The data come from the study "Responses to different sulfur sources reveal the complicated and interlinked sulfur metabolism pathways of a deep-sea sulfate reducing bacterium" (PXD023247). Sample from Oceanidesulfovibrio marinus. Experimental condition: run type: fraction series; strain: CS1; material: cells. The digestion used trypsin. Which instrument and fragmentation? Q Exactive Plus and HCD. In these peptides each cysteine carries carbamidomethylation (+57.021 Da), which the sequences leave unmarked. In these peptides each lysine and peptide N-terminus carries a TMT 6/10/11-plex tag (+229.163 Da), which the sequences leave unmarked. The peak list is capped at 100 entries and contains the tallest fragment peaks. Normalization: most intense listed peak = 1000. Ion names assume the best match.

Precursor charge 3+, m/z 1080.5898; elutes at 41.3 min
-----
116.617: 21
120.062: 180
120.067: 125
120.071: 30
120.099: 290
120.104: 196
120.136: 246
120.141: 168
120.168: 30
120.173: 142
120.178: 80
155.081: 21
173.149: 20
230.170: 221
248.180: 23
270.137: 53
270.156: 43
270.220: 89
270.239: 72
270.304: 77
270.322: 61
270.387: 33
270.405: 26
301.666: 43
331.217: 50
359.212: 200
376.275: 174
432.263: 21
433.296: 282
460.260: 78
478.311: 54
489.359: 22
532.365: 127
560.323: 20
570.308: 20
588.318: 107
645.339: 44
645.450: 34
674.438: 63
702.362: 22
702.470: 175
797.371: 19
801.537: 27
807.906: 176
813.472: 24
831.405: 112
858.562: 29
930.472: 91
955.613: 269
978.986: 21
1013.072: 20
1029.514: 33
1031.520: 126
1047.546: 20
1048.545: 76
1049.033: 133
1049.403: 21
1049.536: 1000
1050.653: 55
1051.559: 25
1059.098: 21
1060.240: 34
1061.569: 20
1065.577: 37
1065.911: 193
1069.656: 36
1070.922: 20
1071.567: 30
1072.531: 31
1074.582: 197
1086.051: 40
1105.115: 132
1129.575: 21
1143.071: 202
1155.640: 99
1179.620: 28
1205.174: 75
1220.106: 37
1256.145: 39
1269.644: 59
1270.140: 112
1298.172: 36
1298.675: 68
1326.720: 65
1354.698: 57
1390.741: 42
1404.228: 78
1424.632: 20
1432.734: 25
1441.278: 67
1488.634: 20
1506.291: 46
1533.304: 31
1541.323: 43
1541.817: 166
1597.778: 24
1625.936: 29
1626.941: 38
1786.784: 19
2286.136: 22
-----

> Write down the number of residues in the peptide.
Length: 28 residues.

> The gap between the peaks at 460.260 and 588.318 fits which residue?
The interval measures 128.058 and matches glutamine (Q), residue mass 128.059.

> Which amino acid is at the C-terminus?
Lysine, i.e. K.

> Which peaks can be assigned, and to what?
y2 at 433.296, y8 at 955.613, whole tag at 230.170, b20²⁺ at 1143.071, b1 at 359.212, precursor-H2O³⁺ at 1074.582, b13²⁺ at 807.906, y5 at 702.470, y1 at 376.275, y20²⁺ at 1105.115, y3 at 532.365, b8 at 1031.520, b6 at 831.405, b23²⁺ iso1 at 1270.140, b3 at 588.318, y21²⁺ at 1155.640, b7 at 930.472, b26²⁺ at 1404.228, b2 at 460.260, y22²⁺ at 1205.174, y27²⁺ at 1441.278, y25²⁺ at 1326.720, b23²⁺ at 1269.644, b25²⁺ at 1354.698, y8²⁺ at 478.311, a1 at 331.217, b4 at 645.339, y26²⁺ at 1390.741, b19²⁺ at 1086.051, y15 iso1 at 1626.941, b22²⁺ at 1220.106, y9 at 1069.656, y4 at 645.450, b18²⁺ at 1029.514, y7 at 858.562, y15 at 1625.936, y6 at 801.537, b27²⁺ at 1432.734, y15²⁺ at 813.472, b13-NH3 at 1597.778, b5 at 702.362, a2 at 432.263, internal PG at 155.081, b17²⁺ at 978.986, y18²⁺ at 1013.072, a3 at 560.323, b3-H2O at 570.308

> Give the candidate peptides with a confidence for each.
ETQGGEVTPSGWRPGSTTLNPGVGLVGK
Est. probability: 99%
Another precursor seems to contribute: M(+15.99)QEYWGGFEDNAIK, charge 2, m/z 1081.54; its peaks: y2 at 489.359, y4 at 674.438, b4 at 797.371, y7 at 1065.577, y9 at 1179.620, b10 at 1488.634, b13 at 1786.784